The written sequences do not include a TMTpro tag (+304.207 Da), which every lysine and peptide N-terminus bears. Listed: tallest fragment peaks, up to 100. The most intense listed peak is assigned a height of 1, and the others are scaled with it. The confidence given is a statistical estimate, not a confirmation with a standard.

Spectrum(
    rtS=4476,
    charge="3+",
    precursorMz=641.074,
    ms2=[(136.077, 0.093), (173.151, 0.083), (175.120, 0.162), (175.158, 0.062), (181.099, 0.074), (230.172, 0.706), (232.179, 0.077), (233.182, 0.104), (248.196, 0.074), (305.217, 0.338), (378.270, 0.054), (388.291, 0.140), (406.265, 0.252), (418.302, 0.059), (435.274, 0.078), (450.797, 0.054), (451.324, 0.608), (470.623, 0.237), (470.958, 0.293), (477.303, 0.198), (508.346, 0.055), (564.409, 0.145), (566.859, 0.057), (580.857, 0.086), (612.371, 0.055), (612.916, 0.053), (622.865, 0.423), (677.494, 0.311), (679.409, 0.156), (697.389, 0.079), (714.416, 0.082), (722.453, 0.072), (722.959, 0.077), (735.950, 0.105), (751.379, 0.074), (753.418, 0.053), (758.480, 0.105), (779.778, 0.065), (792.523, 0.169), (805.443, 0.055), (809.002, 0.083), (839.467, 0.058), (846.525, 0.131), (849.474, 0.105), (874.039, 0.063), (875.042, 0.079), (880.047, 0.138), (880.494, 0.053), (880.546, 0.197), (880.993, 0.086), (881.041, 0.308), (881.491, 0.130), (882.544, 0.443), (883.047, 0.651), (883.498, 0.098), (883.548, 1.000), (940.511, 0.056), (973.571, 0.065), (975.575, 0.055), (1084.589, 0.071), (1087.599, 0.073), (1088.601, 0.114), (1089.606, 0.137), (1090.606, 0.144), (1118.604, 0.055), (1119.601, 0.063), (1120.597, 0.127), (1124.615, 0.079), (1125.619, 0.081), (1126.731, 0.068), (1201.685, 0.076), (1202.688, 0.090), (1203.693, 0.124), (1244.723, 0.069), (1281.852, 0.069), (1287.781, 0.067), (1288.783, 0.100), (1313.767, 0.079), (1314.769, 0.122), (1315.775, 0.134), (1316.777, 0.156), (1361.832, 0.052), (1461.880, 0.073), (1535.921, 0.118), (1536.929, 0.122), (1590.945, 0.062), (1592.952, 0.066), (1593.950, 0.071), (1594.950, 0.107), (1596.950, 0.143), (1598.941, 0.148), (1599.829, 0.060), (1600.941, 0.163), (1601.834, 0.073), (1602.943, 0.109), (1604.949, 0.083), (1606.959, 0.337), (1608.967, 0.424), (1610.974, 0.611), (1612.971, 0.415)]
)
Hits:
#1 TAYGKDLIK [99%]
PTMs: only the fixed ones
Elemental formula: C70[13C]21H152N14[15N]6O23
Monoisotopic mass: 1920.1866 Da
Matched intensity: 22%
Backbone bonds with an ion: 8 of 8
Species: Mus musculus
Order taken from the database: none
Identified fragments: 136.077 imm(Y), 305.217 whole tag, 378.270 a1, 406.265 b1, 451.324 y1, 477.303 b2, 564.409 y2, 612.371 a3, 612.916 y5^2, 622.865 b6^2, 677.494 y3, 679.409 b7^2, 697.389 b4, 722.959 y7^2, 735.950 b8^2, 758.480 y8^2, 792.523 y4, 1244.723 b6, 1281.852 y6

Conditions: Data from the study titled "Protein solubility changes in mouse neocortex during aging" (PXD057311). The sample was prepared from Mus musculus. The study examines how protein solubility changes in mouse neocortex during aging, profiling the insoluble proteome (insolubilome) as a readout of proteostasis. Neocortex tissue fractions from mice of different ages were labelled with 18-plex TMT, pooled and fractionated, so every run contains all conditions. Recorded for this sample: run type: fraction series; material: neocortex; fraction: basic pH fraction 20. Peptides were generated by digestion with trypsin. Fragmentation: HCD; instrument: Orbitrap Exploris 480.